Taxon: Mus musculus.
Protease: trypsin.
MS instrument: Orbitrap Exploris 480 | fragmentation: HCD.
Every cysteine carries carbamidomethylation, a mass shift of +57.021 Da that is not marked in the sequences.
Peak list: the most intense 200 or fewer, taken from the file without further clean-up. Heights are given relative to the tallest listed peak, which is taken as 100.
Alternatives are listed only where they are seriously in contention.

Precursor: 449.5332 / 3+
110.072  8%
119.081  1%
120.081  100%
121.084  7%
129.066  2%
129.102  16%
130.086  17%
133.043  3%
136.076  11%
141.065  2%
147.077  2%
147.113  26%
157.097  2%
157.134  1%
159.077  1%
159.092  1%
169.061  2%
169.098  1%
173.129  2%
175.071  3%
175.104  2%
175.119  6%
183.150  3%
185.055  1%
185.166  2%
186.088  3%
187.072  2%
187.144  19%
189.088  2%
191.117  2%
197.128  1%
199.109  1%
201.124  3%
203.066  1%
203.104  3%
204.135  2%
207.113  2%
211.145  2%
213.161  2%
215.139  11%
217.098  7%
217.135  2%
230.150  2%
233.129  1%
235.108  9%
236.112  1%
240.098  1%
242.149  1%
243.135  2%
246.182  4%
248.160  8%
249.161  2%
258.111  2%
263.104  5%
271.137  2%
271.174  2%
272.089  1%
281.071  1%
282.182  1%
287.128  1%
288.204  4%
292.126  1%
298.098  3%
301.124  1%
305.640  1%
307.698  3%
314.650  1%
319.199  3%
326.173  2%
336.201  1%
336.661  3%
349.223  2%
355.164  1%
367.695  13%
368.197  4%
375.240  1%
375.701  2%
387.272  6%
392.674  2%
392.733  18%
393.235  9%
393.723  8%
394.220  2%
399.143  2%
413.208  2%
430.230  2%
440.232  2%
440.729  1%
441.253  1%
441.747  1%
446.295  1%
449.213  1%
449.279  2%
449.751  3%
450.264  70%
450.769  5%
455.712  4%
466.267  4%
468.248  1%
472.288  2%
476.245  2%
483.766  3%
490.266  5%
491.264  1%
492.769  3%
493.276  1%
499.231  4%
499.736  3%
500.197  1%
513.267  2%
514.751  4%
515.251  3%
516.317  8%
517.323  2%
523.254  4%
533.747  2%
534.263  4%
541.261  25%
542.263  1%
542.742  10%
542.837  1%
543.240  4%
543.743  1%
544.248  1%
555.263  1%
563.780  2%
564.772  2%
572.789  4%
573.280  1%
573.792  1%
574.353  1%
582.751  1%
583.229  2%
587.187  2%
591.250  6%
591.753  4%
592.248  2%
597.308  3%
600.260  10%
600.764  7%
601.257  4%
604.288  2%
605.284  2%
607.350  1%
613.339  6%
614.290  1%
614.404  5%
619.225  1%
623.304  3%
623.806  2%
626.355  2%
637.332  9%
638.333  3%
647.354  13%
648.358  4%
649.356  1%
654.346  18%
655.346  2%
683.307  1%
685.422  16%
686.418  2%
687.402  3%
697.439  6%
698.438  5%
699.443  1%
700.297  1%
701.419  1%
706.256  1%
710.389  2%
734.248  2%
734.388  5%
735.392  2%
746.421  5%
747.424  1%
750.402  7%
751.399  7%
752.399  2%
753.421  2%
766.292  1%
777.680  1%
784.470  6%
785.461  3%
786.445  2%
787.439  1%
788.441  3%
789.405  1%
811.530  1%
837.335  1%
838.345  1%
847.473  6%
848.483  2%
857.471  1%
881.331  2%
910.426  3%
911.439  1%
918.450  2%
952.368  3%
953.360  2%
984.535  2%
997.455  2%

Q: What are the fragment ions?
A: 120.081 -> immonium F; 147.113 -> y1; 130.086 -> y1-NH3; 129.102 -> y1-H2O; 542.742 -> y9(2+); 600.260 -> y10(2+); 235.108 -> a2; 110.072 -> immonium H; 248.160 -> y2; 121.084 -> immonium F M+1; 600.764 -> y10(2+) M+1; 750.402 -> y6; 613.339 -> y5; 591.250 -> y10-H2O(2+); 263.104 -> b2; 499.231 -> y8(2+); 591.753 -> y10-H2O(2+) M+1; 543.240 -> y9(2+) M+1; 455.712 -> y7(2+); 466.267 -> y4; 910.426 -> y7; 133.043 -> immonium C(cam); 319.199 -> y3; 499.736 -> y8(2+) M+1; 249.161 -> y2 M+1; 997.455 -> y8; 881.331 -> b7; 230.150 -> y2-H2O; 734.248 -> b6; 375.701 -> y6(2+); 533.747 -> y9-H2O(2+); 543.743 -> y9(2+) M+2; 236.112 -> a2 M+1; 544.248 -> y9(2+) M+3

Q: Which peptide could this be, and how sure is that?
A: FDSSCHFFATK
Probability: 99%
Other candidates: n/a

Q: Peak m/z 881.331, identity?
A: What appears at m/z 881.331 is b7, namely the first 7 residues (FDSSCHF), charge 1+.

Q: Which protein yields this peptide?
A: SPARC (Sparc, P07214), residues 118 to 128.

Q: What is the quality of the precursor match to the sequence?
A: Against the calculated m/z of 449.5327, the error is +1.2 ppm.